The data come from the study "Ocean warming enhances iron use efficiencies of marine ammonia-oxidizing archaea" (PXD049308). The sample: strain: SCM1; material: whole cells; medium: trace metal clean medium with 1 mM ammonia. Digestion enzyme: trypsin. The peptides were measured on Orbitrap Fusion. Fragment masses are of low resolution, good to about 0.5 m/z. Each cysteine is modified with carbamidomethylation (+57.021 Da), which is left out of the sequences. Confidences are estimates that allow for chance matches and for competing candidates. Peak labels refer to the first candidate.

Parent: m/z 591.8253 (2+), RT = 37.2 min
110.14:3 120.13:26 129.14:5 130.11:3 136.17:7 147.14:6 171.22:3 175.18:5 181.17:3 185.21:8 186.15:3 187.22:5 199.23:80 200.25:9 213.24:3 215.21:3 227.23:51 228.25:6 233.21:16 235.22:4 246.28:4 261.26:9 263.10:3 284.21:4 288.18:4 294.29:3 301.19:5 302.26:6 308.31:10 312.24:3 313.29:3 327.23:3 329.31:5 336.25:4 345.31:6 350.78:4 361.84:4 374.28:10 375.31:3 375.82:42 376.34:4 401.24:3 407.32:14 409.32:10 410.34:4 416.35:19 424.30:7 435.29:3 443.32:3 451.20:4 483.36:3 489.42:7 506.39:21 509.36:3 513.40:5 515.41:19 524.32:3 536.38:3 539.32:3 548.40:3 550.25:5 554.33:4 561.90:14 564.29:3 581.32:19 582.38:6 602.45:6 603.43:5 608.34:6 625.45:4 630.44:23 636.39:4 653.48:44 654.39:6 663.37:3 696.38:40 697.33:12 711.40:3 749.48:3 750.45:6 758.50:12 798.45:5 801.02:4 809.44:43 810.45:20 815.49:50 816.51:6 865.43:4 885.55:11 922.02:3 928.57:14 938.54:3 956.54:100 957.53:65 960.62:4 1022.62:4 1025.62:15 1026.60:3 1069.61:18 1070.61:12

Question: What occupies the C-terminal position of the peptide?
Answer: Lysine, K.

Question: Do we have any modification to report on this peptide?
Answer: No reportable modification.

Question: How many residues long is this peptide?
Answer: 10 residues long.

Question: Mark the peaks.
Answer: {"y1 +K": 147.14, "y2 +V": 246.28, "y3 +Y": 409.32, "y4 +D": 524.32, "y5 +G": 581.32, "y6 +D": 696.38, "y7 +L": 809.44, "y8 +F": 956.54, "y9 +L": 1069.61, "b2 +IL": 227.23, "b3 +F": 374.28, "b5 +LD": 602.45, "y1-18": 129.14, "y4-18": 506.39, "y5-17": 564.29, "y8-18": 938.54, "a2": 199.23, "immonium F": 120.13, "immonium Y": 136.17, "b3 M+1": 375.31, "y5 M+1": 582.38, "y6 M+1": 697.33, "y7 M+1": 810.45, "y8 M+1": 957.53, "y9 M+1": 1070.61}

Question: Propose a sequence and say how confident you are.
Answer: ILFLDGDYVK
Assignment confidence: 99%

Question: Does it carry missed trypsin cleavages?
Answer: No missed sites.